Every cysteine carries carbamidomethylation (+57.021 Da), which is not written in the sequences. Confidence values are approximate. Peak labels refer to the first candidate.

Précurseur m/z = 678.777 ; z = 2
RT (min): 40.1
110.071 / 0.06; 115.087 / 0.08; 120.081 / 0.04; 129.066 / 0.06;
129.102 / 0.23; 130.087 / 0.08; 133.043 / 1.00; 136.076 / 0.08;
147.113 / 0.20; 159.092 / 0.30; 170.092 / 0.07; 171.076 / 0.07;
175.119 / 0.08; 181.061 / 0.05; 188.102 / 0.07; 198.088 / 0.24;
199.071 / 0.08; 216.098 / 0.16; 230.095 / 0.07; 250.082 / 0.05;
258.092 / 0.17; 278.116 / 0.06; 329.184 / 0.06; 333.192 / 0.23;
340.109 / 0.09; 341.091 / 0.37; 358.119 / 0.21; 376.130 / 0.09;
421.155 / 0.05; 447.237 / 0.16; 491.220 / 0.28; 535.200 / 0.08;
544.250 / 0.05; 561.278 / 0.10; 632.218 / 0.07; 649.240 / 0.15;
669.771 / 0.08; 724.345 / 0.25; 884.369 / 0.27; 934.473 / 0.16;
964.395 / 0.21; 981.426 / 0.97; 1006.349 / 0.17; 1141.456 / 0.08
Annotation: {"y1 +K": 147.113, "y2 +W": 333.192, "y3 +N": 447.237, "y4 +N": 561.278, "y5 +Y": 724.345, "y6 +C": 884.369, "y7 +P": 981.426, "y7²⁺": 491.220, "y8 +C": 1141.456, "b2 +QS": 216.098, "b3 +C": 376.130, "y1-H2O": 129.102, "y1-NH3": 130.087, "y4-NH3": 544.250, "y7-NH3": 964.395, "b2-H2O": 198.088, "b2-NH3": 199.071, "b3-H2O": 358.119, "b8-H2O": 1006.349, "a2": 188.102, "prec-H2O²⁺": 669.771, "internal-CP-CO": 230.095, "internal-CP": 258.092, "internal-YN": 278.116, "internal-PCY": 421.155, "internal-PCYN": 535.200, "internal-PCYNN": 649.240, "imm. C(cam)": 133.043, "imm. Y": 136.076, "imm. W": 159.092}
Putative peptide: QSCPCYNNWK (almost certain, 99%)
Molecular formula: C57H81N17O18S2 | Theoretical neutral mass: 1355.5387 Da | Cleavages seen: 8 of 9 | Precursor neutral mass: 1355.539 Da

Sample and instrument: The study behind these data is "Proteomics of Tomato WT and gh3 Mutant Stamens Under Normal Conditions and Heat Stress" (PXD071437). The material is from Solanum lycopersicum. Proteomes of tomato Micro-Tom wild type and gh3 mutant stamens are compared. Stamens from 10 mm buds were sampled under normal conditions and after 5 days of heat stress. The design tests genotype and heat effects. Recorded for this sample: strain: Micro-Tom; material: stamens from 10 mm floral buds. The digesting enzyme was trypsin. Mass spectrometer used: Q Exactive.